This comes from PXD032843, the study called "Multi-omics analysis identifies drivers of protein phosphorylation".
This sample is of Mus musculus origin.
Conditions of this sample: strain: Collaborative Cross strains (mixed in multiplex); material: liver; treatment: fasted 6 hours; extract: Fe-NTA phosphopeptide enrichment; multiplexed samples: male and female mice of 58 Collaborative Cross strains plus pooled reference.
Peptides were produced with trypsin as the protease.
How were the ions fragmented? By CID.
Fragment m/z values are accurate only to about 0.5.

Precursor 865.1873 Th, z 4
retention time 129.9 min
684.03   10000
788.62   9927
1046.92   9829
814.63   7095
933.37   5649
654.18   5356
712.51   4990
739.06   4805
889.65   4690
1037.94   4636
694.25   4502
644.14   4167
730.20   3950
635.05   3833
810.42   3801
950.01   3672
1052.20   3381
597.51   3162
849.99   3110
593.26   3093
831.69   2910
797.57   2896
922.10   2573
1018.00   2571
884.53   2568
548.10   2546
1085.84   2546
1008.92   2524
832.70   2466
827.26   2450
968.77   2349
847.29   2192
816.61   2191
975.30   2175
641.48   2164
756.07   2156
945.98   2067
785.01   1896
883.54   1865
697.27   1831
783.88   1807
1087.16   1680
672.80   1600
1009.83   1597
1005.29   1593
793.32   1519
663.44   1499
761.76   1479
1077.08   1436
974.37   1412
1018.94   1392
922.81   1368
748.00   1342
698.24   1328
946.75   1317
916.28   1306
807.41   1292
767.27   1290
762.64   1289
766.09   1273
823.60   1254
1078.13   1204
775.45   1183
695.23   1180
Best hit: (tmt)-FHHNSLEVLSTVSPLGSGPPS(ph)PDVTGC(cam)K(tmt) 0.90
Elemental formula: C143[13C]8H240N37[15N]2O49PS | Explained intensity: 31% | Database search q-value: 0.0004 | Source protein: Zinc finger CCCH-type antiviral protein 1 (Zc3hav1, Q3UPF5) | Position in protein: 253-280 | Measured neutral mass: 3456.720 Da
Labelled peaks: [(593.26, "y3"), (597.51, "b8^2"), (654.18, "b9^2"), (684.03, "y10^2"), (694.25, "y4"), (695.23, "y4 13C"), (712.51, "y11^2"), (748.00, "b11^2"), (793.32, "y5"), (797.57, "b12^2"), (889.65, "y15^2 or b14^2"), (945.98, "b15^2"), (1018.00, "b17^2"), (1046.92, "b18^2")]